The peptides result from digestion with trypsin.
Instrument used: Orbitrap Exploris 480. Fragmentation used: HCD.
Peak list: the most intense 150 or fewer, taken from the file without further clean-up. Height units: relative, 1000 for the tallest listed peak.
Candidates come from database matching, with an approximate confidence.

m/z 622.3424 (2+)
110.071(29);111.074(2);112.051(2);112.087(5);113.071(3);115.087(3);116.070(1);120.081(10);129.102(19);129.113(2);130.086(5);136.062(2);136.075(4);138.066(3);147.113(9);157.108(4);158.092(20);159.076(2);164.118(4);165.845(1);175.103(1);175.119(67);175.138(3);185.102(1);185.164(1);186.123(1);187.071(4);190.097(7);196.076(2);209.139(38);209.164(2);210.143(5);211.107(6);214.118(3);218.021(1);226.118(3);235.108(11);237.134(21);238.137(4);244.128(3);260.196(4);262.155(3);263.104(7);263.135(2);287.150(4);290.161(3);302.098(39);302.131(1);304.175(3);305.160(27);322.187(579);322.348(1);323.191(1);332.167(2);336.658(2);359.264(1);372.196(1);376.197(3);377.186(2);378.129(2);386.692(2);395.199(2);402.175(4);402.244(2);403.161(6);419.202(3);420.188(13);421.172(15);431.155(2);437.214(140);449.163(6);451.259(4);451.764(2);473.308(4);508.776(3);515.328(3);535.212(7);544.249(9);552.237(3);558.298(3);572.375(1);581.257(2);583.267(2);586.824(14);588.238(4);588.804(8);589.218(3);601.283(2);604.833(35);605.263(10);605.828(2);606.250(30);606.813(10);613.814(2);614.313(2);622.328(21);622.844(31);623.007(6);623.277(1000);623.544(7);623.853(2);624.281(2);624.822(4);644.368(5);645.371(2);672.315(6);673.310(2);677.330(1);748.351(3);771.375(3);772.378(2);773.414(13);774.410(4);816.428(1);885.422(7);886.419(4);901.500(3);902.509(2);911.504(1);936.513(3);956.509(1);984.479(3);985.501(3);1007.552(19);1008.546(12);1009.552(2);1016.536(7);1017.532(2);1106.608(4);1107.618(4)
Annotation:
| m/z | ion |
|---|---|
| 147.113 | y1+ +K |
| 260.196 | y2+ +L |
| 359.264 | y3+ +V |
| 473.308 | y4+ +N |
| 572.375 | y5+ +V |
| 936.513 | y8+ +SYN |
| 1007.552 | y9+ +A |
| 237.134 | b2+ +HV |
| 672.315 | b6+ |
| 336.658 | b6++ |
| 771.375 | b7+ +V |
| 885.422 | b8+ +N |
| 129.102 | y1-H2O+ |
| 130.086 | y1-NH3+ |
| 290.161 | b3-H2O+ |
| 209.139 | a2+ |
| 110.071 | immonium H |
| 136.075 | immonium Y |
| 111.074 | immonium H iso1 |
| 210.143 | a2+ iso1 |
| 238.137 | b2+ iso1 |
| 772.378 | b7+ iso1 |
| 886.419 | b8+ iso1 |
Likeliest peptide: HVASYNVNVLK
Assignment confidence: good
PTMs: none
Elemental formula: C56H90N16O16
Monoisotopic mass: 1242.6721 Da
Precursor error: -1.5 ppm
Bonds covered: 7 of 10
Order not shown by the fragments: H1-V2, S4-N6